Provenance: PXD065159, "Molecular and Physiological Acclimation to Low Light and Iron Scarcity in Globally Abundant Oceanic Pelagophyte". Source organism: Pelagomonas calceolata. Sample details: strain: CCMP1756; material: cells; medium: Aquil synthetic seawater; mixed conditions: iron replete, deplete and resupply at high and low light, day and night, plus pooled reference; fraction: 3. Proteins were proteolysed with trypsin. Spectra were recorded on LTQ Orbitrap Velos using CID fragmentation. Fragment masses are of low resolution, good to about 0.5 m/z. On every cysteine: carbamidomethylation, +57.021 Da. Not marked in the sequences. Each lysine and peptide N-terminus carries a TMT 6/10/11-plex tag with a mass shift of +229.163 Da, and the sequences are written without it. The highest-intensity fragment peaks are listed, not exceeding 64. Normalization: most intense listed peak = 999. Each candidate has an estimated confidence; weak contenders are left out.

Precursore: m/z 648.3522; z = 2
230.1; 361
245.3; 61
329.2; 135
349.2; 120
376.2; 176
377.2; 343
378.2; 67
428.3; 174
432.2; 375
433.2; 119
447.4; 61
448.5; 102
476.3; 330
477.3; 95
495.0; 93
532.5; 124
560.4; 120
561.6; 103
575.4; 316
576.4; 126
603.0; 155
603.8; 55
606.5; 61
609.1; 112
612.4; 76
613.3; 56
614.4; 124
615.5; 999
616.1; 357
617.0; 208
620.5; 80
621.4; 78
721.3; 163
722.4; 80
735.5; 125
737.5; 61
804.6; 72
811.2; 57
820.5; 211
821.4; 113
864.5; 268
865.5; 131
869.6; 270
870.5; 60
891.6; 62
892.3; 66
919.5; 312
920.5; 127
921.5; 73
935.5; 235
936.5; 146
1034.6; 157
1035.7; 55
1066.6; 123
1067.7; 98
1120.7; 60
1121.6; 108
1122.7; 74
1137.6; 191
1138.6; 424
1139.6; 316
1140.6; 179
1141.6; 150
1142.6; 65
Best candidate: FVVCEAVSR
Certainty: 99%
Modifications: only the fixed ones
Formula: C54[13C]4H95N14[15N]O16S
Error: -0.6 ppm
Intensity explained: 42%
Ions assigned: 432.2 = y4, 721.3 = y6, 820.5 = y7, 919.5 = y8, 377.2 = b1, 476.3 = b2, 575.4 = b3, 735.5 = b4, 864.5 = b5, 935.5 = b6, 1034.6 = b7, 1121.6 = b8, 245.3 = y2-NH3, 349.2 = a1, 448.5 = a2, 378.2 = b1+i, 433.2 = y4+i, 477.3 = b2+i, 576.4 = b3+i, 722.4 = y6+i, 821.4 = y7+i, 865.5 = b5+i, 920.5 = y8+i, 936.5 = b6+i, 1035.7 = b7+i, 1122.7 = b8+i